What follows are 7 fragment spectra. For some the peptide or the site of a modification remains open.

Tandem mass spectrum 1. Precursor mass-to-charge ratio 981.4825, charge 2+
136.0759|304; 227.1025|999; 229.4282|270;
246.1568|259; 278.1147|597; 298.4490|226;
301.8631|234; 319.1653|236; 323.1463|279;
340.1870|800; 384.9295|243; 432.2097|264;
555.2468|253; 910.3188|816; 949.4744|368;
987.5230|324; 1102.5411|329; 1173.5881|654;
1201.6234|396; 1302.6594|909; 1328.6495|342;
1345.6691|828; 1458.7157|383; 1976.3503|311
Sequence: YNPEITAADLNDVEK(+43.01)AR
Chance of being right: 35%
Interpreted peaks:
136.0759|304 = imm Y; 227.1025|999 = ?; 229.4282|270 = ?;
246.1568|259 = y2; 278.1147|597 = b2; 298.4490|226 = ?;
301.8631|234 = ?; 319.1653|236 = ?; 323.1463|279 = ?;
340.1870|800 = int. PEI; 384.9295|243 = ?; 432.2097|264 = ?;
555.2468|253 = ?; 910.3188|816 = ?; 949.4744|368 = ?;
987.5230|324 = y8; 1102.5411|329 = y9; 1173.5881|654 = y10;
1201.6234|396 = ?; 1302.6594|909 = ?; 1328.6495|342 = y12-NH3;
1345.6691|828 = y12; 1458.7157|383 = ?; 1976.3503|311 = ?

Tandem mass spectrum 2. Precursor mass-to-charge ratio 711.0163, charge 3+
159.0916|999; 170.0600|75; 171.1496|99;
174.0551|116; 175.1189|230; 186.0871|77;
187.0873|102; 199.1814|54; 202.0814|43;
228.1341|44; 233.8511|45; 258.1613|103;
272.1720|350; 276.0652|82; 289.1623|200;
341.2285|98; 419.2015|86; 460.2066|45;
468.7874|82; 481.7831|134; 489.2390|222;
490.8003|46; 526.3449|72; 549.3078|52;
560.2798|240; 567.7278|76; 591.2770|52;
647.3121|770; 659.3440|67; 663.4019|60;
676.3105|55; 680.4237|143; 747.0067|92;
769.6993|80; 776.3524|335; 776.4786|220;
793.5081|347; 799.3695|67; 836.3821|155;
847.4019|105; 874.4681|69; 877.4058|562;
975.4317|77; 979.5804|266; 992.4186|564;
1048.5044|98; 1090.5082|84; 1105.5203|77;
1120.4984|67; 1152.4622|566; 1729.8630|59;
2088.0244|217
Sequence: ALRPAK(+43.01)LWC(+57.02)DTESAAENR
Chance of being right: 90%
Modifications: carbamylation on K6 and carbamidomethylation on C9; Formula: C89H143N29O30S; Precursor error: -0.3 ppm; Bond coverage: 12 of 17; Taxon: Pseudomonas aeruginosa
Interpreted peaks:
159.0916|999 = imm W; 170.0600|75 = ?; 171.1496|99 = ?;
174.0551|116 = ?; 175.1189|230 = y1; 186.0871|77 = ?;
187.0873|102 = ?; 199.1814|54 = ?; 202.0814|43 = ?;
228.1341|44 = ?; 233.8511|45 = ?; 258.1613|103 = ?;
272.1720|350 = ?; 276.0652|82 = int. C(+57.02)D; 289.1623|200 = y2;
341.2285|98 = b3; 419.2015|86 = ?; 460.2066|45 = ?;
468.7874|82 = ?; 481.7831|134 = b8-NH3(2+); 489.2390|222 = y4;
490.8003|46 = ?; 526.3449|72 = ?; 549.3078|52 = ?;
560.2798|240 = y5; 567.7278|76 = y10-H2O(2+); 591.2770|52 = ?;
647.3121|770 = y6; 659.3440|67 = ?; 663.4019|60 = b6-NH3;
676.3105|55 = ?; 680.4237|143 = b6; 747.0067|92 = ?;
769.6993|80 = ?; 776.3524|335 = y7; 776.4786|220 = b7-NH3;
793.5081|347 = b7; 799.3695|67 = ?; 836.3821|155 = ?;
847.4019|105 = ?; 874.4681|69 = ?; 877.4058|562 = y8;
975.4317|77 = ?; 979.5804|266 = b8; 992.4186|564 = y9;
1048.5044|98 = ?; 1090.5082|84 = ?; 1105.5203|77 = ?;
1120.4984|67 = ?; 1152.4622|566 = y10; 1729.8630|59 = ?;
2088.0244|217 = ?

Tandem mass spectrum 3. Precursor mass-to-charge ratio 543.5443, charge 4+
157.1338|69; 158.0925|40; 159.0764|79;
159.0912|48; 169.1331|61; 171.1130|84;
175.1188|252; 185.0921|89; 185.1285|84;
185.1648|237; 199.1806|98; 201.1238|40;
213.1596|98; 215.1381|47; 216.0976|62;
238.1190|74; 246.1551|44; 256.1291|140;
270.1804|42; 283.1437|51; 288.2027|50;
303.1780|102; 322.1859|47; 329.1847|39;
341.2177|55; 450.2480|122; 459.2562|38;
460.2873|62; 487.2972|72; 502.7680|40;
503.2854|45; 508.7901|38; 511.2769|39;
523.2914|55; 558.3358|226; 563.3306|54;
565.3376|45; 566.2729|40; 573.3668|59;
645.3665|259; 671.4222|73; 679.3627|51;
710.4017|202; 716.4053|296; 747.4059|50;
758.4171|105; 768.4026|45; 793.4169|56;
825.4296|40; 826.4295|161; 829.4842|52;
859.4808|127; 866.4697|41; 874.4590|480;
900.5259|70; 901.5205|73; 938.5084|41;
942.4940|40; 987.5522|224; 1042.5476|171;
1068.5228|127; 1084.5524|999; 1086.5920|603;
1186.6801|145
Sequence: LLTEQDGEVGIVLGQHH(+57.02)IR
Chance of being right: 20%
Could also be: LLTEQDGEVGIVLGQH(+57.02)HIR (prob. 20%)
Interpreted peaks for the leading candidate:
157.1338|69 = ?; 158.0925|40 = y1-NH3; 159.0764|79 = ?;
159.0912|48 = ?; 169.1331|61 = ?; 171.1130|84 = ?;
175.1188|252 = y1; 185.0921|89 = ?; 185.1285|84 = ?;
185.1648|237 = ?; 199.1806|98 = a2; 201.1238|40 = ?;
213.1596|98 = ?; 215.1381|47 = ?; 216.0976|62 = ?;
238.1190|74 = ?; 246.1551|44 = ?; 256.1291|140 = ?;
270.1804|42 = ?; 283.1437|51 = ?; 288.2027|50 = y2;
303.1780|102 = ?; 322.1859|47 = ?; 329.1847|39 = ?;
341.2177|55 = ?; 450.2480|122 = ?; 459.2562|38 = y7(2+);
460.2873|62 = ?; 487.2972|72 = ?; 502.7680|40 = ?;
503.2854|45 = ?; 508.7901|38 = y8(2+); 511.2769|39 = ?;
523.2914|55 = ?; 558.3358|226 = ?; 563.3306|54 = ?;
565.3376|45 = y9(2+); 566.2729|40 = ?; 573.3668|59 = ?;
645.3665|259 = ?; 671.4222|73 = ?; 679.3627|51 = ?;
710.4017|202 = ?; 716.4053|296 = ?; 747.4059|50 = y5;
758.4171|105 = ?; 768.4026|45 = ?; 793.4169|56 = ?;
825.4296|40 = ?; 826.4295|161 = ?; 829.4842|52 = ?;
859.4808|127 = ?; 866.4697|41 = ?; 874.4590|480 = ?;
900.5259|70 = ?; 901.5205|73 = ?; 938.5084|41 = ?;
942.4940|40 = ?; 987.5522|224 = ?; 1042.5476|171 = ?;
1068.5228|127 = ?; 1084.5524|999 = ?; 1086.5920|603 = ?;
1186.6801|145 = y10

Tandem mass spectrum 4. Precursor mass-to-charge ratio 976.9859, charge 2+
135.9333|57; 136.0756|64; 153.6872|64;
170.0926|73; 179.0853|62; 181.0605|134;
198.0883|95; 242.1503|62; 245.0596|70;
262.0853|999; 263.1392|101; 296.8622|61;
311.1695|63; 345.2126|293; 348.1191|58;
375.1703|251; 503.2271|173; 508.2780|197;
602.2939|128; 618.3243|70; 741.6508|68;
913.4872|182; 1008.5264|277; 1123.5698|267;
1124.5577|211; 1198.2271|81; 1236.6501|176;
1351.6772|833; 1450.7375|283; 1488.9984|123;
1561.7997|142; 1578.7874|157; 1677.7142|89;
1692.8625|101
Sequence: NM(+15.99)IQVDLN(+0.98)GTTLQYPTK
Chance of being right: 98%
Modifications: oxidation on M2 and deamidation on N8; Formula: C84H137N21O30S; Precursor error: +0.6 ppm; Bond coverage: 9 of 16; Taxon: Pseudomonas aeruginosa
Interpreted peaks:
135.9333|57 = ?; 136.0756|64 = imm Y; 153.6872|64 = ?;
170.0926|73 = ?; 179.0853|62 = ?; 181.0605|134 = ?;
198.0883|95 = b2-CH4SO; 242.1503|62 = int. IQ; 245.0596|70 = b2-NH3;
262.0853|999 = b2; 263.1392|101 = ?; 296.8622|61 = ?;
311.1695|63 = b3-CH4SO; 345.2126|293 = y3; 348.1191|58 = ?;
375.1703|251 = b3; 503.2271|173 = b4; 508.2780|197 = y4;
602.2939|128 = b5; 618.3243|70 = y5-H2O; 741.6508|68 = ?;
913.4872|182 = ?; 1008.5264|277 = y9; 1123.5698|267 = y10;
1124.5577|211 = ?; 1198.2271|81 = ?; 1236.6501|176 = y11;
1351.6772|833 = y12; 1450.7375|283 = y13; 1488.9984|123 = ?;
1561.7997|142 = y14-NH3; 1578.7874|157 = y14; 1677.7142|89 = ?;
1692.8625|101 = ?

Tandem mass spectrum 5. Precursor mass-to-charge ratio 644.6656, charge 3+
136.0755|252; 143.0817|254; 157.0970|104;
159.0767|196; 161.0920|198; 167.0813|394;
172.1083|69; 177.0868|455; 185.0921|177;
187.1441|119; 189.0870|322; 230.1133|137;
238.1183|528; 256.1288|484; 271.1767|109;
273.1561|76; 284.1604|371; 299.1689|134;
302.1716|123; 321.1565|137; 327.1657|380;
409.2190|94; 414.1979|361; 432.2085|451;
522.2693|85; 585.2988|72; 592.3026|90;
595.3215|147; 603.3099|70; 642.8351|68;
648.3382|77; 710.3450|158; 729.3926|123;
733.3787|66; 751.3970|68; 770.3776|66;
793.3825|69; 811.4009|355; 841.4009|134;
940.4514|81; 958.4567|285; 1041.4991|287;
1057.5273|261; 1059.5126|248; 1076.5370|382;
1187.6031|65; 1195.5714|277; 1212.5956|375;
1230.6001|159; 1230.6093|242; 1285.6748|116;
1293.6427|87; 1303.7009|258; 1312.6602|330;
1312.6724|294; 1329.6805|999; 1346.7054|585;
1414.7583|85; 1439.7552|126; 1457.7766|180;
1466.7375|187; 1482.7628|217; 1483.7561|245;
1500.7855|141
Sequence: M(+15.99)ISAKGAVDIPTGALDNSR
Chance of being right: 40%
Could also be: AAGLSGEVEQQLFDALQR (prob. 5%)
Interpreted peaks for the leading candidate:
136.0755|252 = ?; 143.0817|254 = ?; 157.0970|104 = ?;
159.0767|196 = ?; 161.0920|198 = ?; 167.0813|394 = ?;
172.1083|69 = ?; 177.0868|455 = ?; 185.0921|177 = ?;
187.1441|119 = ?; 189.0870|322 = ?; 230.1133|137 = ?;
238.1183|528 = ?; 256.1288|484 = ?; 271.1767|109 = ?;
273.1561|76 = ?; 284.1604|371 = b3-CH4SO; 299.1689|134 = ?;
302.1716|123 = ?; 321.1565|137 = ?; 327.1657|380 = ?;
409.2190|94 = ?; 414.1979|361 = ?; 432.2085|451 = ?;
522.2693|85 = y10(2+); 585.2988|72 = ?; 592.3026|90 = b12-NH3(2+);
595.3215|147 = ?; 603.3099|70 = ?; 642.8351|68 = ?;
648.3382|77 = ?; 710.3450|158 = ?; 729.3926|123 = ?;
733.3787|66 = ?; 751.3970|68 = ?; 770.3776|66 = b16-NH3(2+);
793.3825|69 = ?; 811.4009|355 = ?; 841.4009|134 = ?;
940.4514|81 = ?; 958.4567|285 = ?; 1041.4991|287 = ?;
1057.5273|261 = ?; 1059.5126|248 = ?; 1076.5370|382 = ?;
1187.6031|65 = ?; 1195.5714|277 = ?; 1212.5956|375 = ?;
1230.6001|159 = ?; 1230.6093|242 = ?; 1285.6748|116 = ?;
1293.6427|87 = ?; 1303.7009|258 = ?; 1312.6602|330 = ?;
1312.6724|294 = ?; 1329.6805|999 = ?; 1346.7054|585 = ?;
1414.7583|85 = ?; 1439.7552|126 = ?; 1457.7766|180 = ?;
1466.7375|187 = ?; 1482.7628|217 = ?; 1483.7561|245 = ?;
1500.7855|141 = ?

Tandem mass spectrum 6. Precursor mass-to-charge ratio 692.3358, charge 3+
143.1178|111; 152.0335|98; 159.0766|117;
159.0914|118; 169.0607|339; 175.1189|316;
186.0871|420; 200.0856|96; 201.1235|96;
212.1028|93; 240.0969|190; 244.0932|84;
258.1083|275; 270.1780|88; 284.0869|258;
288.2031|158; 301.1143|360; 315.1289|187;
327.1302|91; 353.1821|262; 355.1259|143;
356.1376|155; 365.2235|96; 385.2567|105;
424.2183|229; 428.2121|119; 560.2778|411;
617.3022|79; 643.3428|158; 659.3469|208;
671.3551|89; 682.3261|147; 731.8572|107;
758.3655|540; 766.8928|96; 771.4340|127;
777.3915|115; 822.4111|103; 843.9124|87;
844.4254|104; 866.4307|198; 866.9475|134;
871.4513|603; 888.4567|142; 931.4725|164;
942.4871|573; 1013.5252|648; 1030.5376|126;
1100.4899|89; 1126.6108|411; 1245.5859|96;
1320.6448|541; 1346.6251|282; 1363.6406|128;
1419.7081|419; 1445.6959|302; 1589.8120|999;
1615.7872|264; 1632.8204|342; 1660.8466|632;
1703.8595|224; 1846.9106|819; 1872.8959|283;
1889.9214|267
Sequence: GQDAAGIVTC(+57.02)HDDK(+43.01)LYLR
Chance of being right: 40%
Interpreted peaks:
143.1178|111 = ?; 152.0335|98 = ?; 159.0766|117 = ?;
159.0914|118 = ?; 169.0607|339 = b2-NH3; 175.1189|316 = y1;
186.0871|420 = b2; 200.0856|96 = ?; 201.1235|96 = ?;
212.1028|93 = ?; 240.0969|190 = ?; 244.0932|84 = ?;
258.1083|275 = int. DAA; 270.1780|88 = ?; 284.0869|258 = b3-NH3;
288.2031|158 = y2; 301.1143|360 = b3; 315.1289|187 = int. QDA;
327.1302|91 = ?; 353.1821|262 = ?; 355.1259|143 = b4-NH3;
356.1376|155 = ?; 365.2235|96 = ?; 385.2567|105 = ?;
424.2183|229 = ?; 428.2121|119 = ?; 560.2778|411 = ?;
617.3022|79 = ?; 643.3428|158 = ?; 659.3469|208 = ?;
671.3551|89 = ?; 682.3261|147 = y10(2+); 731.8572|107 = y11(2+);
758.3655|540 = ?; 766.8928|96 = ?; 771.4340|127 = ?;
777.3915|115 = ?; 822.4111|103 = ?; 843.9124|87 = y14-NH3(2+);
844.4254|104 = ?; 866.4307|198 = ?; 866.9475|134 = ?;
871.4513|603 = ?; 888.4567|142 = ?; 931.4725|164 = ?;
942.4871|573 = ?; 1013.5252|648 = ?; 1030.5376|126 = ?;
1100.4899|89 = ?; 1126.6108|411 = ?; 1245.5859|96 = ?;
1320.6448|541 = ?; 1346.6251|282 = y10-NH3; 1363.6406|128 = y10;
1419.7081|419 = ?; 1445.6959|302 = y11-NH3; 1589.8120|999 = ?;
1615.7872|264 = y13-NH3; 1632.8204|342 = y13; 1660.8466|632 = ?;
1703.8595|224 = y14; 1846.9106|819 = ?; 1872.8959|283 = y16-NH3;
1889.9214|267 = y16

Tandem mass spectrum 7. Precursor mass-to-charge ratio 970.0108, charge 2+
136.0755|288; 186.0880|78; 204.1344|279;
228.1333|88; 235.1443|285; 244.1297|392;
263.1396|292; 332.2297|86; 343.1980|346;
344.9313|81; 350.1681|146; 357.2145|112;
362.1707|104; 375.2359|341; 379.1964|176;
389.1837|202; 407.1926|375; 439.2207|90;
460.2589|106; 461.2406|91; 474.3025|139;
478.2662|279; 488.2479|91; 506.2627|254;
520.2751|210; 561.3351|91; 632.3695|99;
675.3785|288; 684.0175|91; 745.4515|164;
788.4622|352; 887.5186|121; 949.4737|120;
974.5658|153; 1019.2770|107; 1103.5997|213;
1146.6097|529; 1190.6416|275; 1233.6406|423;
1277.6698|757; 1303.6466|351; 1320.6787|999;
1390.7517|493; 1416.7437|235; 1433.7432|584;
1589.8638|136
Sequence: VYSGVLSSGDSVLNSVK(+43.01)GK
Chance of being right: 90%
Modifications: carbamylation on K17; Formula: C83H139N23O30; Precursor error: +0.6 ppm; Bond coverage: 15 of 18; Taxon: Pseudomonas aeruginosa
Interpreted peaks:
136.0755|288 = imm Y; 186.0880|78 = ?; 204.1344|279 = y2;
228.1333|88 = int. LN; 235.1443|285 = a2; 244.1297|392 = int. SGV;
263.1396|292 = b2; 332.2297|86 = ?; 343.1980|346 = ?;
344.9313|81 = ?; 350.1681|146 = b3; 357.2145|112 = int. SGVL;
362.1707|104 = ?; 375.2359|341 = y3; 379.1964|176 = a4;
389.1837|202 = b4-H2O; 407.1926|375 = b4; 439.2207|90 = ?;
460.2589|106 = ?; 461.2406|91 = ?; 474.3025|139 = y4;
478.2662|279 = a5; 488.2479|91 = b5-H2O; 506.2627|254 = b5;
520.2751|210 = ?; 561.3351|91 = y5; 632.3695|99 = ?;
675.3785|288 = y6; 684.0175|91 = ?; 745.4515|164 = ?;
788.4622|352 = y7; 887.5186|121 = y8; 949.4737|120 = ?;
974.5658|153 = y9; 1019.2770|107 = ?; 1103.5997|213 = ?;
1146.6097|529 = y11; 1190.6416|275 = ?; 1233.6406|423 = y12;
1277.6698|757 = ?; 1303.6466|351 = y13-NH3; 1320.6787|999 = y13;
1390.7517|493 = ?; 1416.7437|235 = y14-NH3; 1433.7432|584 = y14;
1589.8638|136 = y16

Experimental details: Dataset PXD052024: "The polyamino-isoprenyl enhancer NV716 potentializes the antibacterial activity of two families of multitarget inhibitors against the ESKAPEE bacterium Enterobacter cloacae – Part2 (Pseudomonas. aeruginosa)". The origin of the sample is Pseudomonas aeruginosa BWHPSA046. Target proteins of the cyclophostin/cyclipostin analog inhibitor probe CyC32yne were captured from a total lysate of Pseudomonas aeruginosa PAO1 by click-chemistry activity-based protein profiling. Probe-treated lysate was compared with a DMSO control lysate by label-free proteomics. Enzyme: trypsin. MS/MS acquired on Q Exactive Plus. The peak lists were processed by MaxQuant, which moves fragments of known charge to their 1+ m/z.